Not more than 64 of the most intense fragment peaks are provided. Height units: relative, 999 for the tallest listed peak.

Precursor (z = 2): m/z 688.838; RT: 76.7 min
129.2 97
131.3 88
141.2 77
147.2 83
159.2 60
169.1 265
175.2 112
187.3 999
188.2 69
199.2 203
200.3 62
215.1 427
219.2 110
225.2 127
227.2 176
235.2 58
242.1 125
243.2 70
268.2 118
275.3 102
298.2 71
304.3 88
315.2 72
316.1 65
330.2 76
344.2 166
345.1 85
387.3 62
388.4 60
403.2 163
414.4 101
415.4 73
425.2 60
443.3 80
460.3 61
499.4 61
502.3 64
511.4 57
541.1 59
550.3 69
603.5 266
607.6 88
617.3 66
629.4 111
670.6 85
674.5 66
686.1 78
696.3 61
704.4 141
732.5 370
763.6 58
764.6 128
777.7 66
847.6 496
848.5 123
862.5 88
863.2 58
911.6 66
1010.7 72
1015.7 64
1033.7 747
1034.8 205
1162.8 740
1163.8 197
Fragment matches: y1+ +R at 175.2, y2+ +E at 304.3, y3+ +V at 403.2, y5+ +SI at 603.5, y6+ +E at 732.5, y7+ +D at 847.6, y8+ +W at 1033.7, y9+ +E at 1162.8, b2+ +TL at 215.1, b3+ +E at 344.2, y4-NH3+ at 499.4, y8-H2O+ at 1015.7, y10-H2O++ at 629.4, a2+ at 187.3, a4+ at 502.3, immonium W at 159.2, y7+ isotope at 848.5, y8+ isotope at 1034.8, y9+ isotope at 1163.8
Putative IDs:
1) TLEWDESIVER [almost certain]
Chemical formula: C60H93N15O22 | Intensity explained: 58% | Cleavages seen: 8 of 10 | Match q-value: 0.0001 | From protein: ABC transporter, ATP-binding protein, Ycf16 family (DR_2107, Q9RSL7) | Residues whose order the peaks leave open: T1-L2, S7-I8

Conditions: Proteins were subjected to digestion with trypsin. Fragmentation was carried out by HCD. Fragment masses are of low resolution, good to about 0.5 m/z.